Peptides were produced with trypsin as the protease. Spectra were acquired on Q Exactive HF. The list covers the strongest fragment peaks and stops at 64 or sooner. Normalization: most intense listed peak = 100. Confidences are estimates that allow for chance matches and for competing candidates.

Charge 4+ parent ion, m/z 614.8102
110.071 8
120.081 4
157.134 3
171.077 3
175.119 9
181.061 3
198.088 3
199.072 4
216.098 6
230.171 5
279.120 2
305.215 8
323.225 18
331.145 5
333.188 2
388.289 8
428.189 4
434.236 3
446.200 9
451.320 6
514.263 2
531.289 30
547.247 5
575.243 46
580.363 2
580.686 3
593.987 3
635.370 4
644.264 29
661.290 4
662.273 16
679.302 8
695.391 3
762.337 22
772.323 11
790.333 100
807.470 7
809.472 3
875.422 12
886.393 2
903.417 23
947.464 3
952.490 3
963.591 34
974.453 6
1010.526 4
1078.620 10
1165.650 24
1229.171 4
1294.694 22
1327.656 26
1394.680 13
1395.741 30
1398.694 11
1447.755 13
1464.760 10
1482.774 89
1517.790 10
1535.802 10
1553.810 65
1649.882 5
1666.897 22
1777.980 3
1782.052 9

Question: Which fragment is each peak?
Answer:
175.119 y1
198.088 int(SQ-H2O)
216.098 int(SQ)
279.120 b5-H2O(2+)
305.215 intact tag
333.188 y3
428.189 b4-H2O
434.236 y4
446.200 b4
514.263 y5-NH3
531.289 y5
547.247 a5
575.243 b5
635.370 int(SDK[TMTpro])
644.264 b6-H2O
662.273 b6
762.337 a7
772.323 b7-H2O
790.333 b7
875.422 a8
886.393 b8-NH3
903.417 b8
963.591 y6
974.453 b9
1078.620 y7
1165.650 y8
1294.694 y9
1395.741 y10
1464.760 y11-H2O
1482.774 y11
1535.802 y12-H2O
1553.810 y12
1649.882 y13-NH3
1666.897 y13

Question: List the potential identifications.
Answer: RDSSESQLASTESDK[TMTpro]PTTGR (confident)

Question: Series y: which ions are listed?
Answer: y1, y3, y4, y5, y6, y7, y8, y9, y10, y11, y12 and y13.

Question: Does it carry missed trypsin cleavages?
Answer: 1: after R1.

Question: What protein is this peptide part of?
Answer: Uncharacterized protein RGD1308601_predicted (Ark2n, A6KMV4), residues 64 to 83.

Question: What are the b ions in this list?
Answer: b4, b5, b6, b7, b8 and b9.